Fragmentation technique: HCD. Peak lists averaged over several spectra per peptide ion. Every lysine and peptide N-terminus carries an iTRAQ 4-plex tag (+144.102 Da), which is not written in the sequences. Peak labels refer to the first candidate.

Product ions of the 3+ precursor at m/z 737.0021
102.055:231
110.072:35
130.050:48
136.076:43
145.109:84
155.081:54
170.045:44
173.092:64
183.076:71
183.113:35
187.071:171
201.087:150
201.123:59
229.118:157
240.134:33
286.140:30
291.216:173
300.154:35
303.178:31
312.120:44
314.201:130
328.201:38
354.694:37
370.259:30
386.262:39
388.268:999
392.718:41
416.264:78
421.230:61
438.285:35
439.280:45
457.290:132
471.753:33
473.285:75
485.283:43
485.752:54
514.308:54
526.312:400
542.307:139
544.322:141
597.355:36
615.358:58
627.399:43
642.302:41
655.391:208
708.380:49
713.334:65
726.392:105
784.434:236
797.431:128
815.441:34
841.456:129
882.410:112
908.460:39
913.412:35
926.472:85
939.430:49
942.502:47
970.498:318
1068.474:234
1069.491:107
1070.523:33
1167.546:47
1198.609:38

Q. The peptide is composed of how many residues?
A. 18 residues in total.

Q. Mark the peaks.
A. 291.216 = y1 +K; 388.268 = y2 +P; 642.302 = y4 +SS[Phospho]; 713.334 = y5 +A; 913.412 = y7 +AE; 303.178 = b2 +AS; 416.264 = b3 +L; 473.285 = b4 +G; 882.410 = b7 +S[Phospho]LE; 939.430 = b8 +G; 1068.474 = b9 +E; 1167.546 = b10 +V; 370.259 = y2-H2O; 457.290 = y3-H3PO4; 544.322 = y4-H3PO4; 615.358 = y5-H3PO4; 815.441 = y7-H3PO4; 542.307 = b5-H3PO4; 655.391 = b6-H3PO4; 784.434 = b7-H3PO4; 841.456 = b8-H3PO4; 970.498 = b9-H3PO4; 1198.609 = b11-H3PO4; 173.092 = internal-EA-CO; 183.076 = internal-EA-H2O; 183.113 = internal-SL-H2O; 187.071 = internal-EG; 201.087 = internal-EA; 201.123 = internal-SL; 229.118 = internal-EV; 286.140 = internal-GEV; 300.154 = internal-LEG; 102.055 = imm. E; 145.109 = whole tag; 1069.491 = b9 iso1

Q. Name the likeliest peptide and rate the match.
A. ASLGS[Phospho]LEGEVEAEASS[Phospho]PK, probability 0.98